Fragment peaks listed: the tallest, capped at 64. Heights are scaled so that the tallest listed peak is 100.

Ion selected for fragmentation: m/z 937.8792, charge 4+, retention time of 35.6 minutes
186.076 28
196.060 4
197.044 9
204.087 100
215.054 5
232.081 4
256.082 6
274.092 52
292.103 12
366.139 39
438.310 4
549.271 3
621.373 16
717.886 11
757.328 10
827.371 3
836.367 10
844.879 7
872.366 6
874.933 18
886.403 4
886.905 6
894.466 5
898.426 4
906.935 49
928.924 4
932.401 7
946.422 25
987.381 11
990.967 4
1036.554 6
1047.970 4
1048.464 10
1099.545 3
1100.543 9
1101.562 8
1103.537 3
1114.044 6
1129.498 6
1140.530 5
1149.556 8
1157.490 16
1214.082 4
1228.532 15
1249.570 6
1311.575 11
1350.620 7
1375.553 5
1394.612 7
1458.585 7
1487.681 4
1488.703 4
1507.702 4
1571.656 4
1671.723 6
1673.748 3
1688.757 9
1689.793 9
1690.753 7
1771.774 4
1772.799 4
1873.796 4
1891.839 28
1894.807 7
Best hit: SNHTGFLHMDC[+57.0215]EIK carrying about 2060 Da of N-glycan of unsettled composition
Probability correct: 90%
Labelled peaks: oxonium HexNAc-H2O = 186.076, oxonium HexNAc = 204.087, oxonium NeuAc-H2O = 274.092, oxonium NeuAc = 292.103, oxonium HexHexNAc = 366.139, y4+ = 549.271, Y0++ = 844.879, y7+ = 932.401, Y1++ = 946.422, Y2++ = 1047.970, Y2++ isotope = 1048.464, y10+ = 1249.570, y11+ = 1350.620, y12+ = 1487.681, Y0+ = 1688.757, Y1+ = 1891.839

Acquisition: Sample: Homo sapiens. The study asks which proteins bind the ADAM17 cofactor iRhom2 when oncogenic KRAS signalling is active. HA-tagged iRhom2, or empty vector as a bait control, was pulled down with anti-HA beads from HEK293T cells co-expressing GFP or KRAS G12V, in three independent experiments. The digest was prepared with trypsin. These are HCD spectra acquired on Q Exactive.